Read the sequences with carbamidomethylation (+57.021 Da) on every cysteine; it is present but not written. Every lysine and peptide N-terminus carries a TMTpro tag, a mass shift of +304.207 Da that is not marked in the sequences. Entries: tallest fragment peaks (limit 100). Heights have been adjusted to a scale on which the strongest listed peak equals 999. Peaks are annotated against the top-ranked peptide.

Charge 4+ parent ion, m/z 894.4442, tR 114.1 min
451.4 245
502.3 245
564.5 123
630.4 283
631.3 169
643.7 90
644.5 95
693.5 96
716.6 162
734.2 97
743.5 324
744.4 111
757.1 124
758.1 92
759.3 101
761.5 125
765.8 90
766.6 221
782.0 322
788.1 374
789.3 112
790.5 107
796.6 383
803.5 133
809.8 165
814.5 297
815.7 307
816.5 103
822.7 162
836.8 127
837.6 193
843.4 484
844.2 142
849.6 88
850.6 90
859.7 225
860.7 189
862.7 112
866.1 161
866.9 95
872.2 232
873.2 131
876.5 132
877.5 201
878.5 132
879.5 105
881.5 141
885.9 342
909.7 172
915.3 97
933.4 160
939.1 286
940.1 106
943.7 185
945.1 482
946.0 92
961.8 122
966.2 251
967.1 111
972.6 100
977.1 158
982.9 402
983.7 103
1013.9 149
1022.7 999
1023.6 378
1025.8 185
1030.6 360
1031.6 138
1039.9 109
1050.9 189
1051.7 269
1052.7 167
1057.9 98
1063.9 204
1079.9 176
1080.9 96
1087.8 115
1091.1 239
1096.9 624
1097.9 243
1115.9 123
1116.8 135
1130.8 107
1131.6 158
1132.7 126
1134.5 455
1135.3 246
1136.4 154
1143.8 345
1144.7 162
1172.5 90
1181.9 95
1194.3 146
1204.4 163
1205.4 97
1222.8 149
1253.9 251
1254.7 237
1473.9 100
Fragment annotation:
m/z 502.3: y4
m/z 630.4: y5 +Q
m/z 743.5: y6 +I
m/z 814.5: y7 +A
m/z 1030.6: y9 +SE
m/z 1131.6: y10 +T
m/z 766.6: y15^2
m/z 877.5: b6
m/z 966.2: b15^2
m/z 1022.7: b16^2 +I
m/z 1143.8: b19^2 +GGQ
m/z 1222.8: b21^2 +GT
m/z 744.4: y6+i
m/z 878.5: b6+i
m/z 1031.6: y9+i
m/z 1132.7: y10+i
Sequence: AVLASMDNENMHTPDIGGQGTTSEAIQDVIR, 0.99
Theoretical neutral mass: 3573.7364 Da
Mass error: +3.2 ppm
Share of listed intensity explained: 22%
Backbone bonds with an ion: 10 of 30
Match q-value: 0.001
From protein: Isocitrate dehydrogenase [NAD] subunit gamma, mitochondrial (IDH3G, P51553)
Residues: 351-381
Species: Homo sapiens
Precursor neutral mass: 3573.748 Da

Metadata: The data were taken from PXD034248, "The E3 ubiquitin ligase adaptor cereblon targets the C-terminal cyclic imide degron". Sample origin: Homo sapiens. Enzymatic digestion was performed using trypsin. Fragmentation used: CID. Fragment tolerance: 0.5 m/z.